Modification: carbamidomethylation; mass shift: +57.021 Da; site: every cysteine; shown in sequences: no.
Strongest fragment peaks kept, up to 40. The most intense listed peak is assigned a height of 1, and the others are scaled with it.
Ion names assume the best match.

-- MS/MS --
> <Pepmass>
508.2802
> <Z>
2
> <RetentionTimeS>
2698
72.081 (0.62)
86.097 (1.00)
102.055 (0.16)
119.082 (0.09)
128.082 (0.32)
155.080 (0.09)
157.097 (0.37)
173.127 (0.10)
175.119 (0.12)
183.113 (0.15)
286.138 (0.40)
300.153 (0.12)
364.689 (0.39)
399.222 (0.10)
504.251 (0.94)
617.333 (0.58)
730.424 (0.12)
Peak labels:
72.081	imm V
86.097	imm L/I
102.055	imm E
157.097	b2
175.119	y1
286.138	b3
300.153	internal GEL
399.222	b4
504.251	y5
617.333	y6
730.424	y7
Proposed sequence: VGELIGGSQR
Confidence: confident, 99%
Mods: none
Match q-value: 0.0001
From protein: asparagine--tRNA ligase (CHLRE_03g193800v5, A0A2K3DYJ4)
Protein's organism: Chlamydomonas reinhardtii
Residues whose order the peaks leave open: V1-G2, G6-Q9

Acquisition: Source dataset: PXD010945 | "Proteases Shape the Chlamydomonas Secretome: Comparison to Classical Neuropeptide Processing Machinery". Source species: Chlamydomonas reinhardtii. Soluble secretome of mating Chlamydomonas reinhardtii gametes (plus and minus mixed) was analysed to find proteases and cleaved extracellular matrix proteins such as pherophorins. Proteins were fractionated by SDS-PAGE gel slices and identified by LC-MS/MS. Runs are replicate secretome preparations without a comparison between conditions. Sample details: material: soluble secretome of mating gametes; extract: SDS-PAGE gel slice, tryptic digest. Proteins were digested with trypsin. Spectra were acquired on Orbitrap Fusion.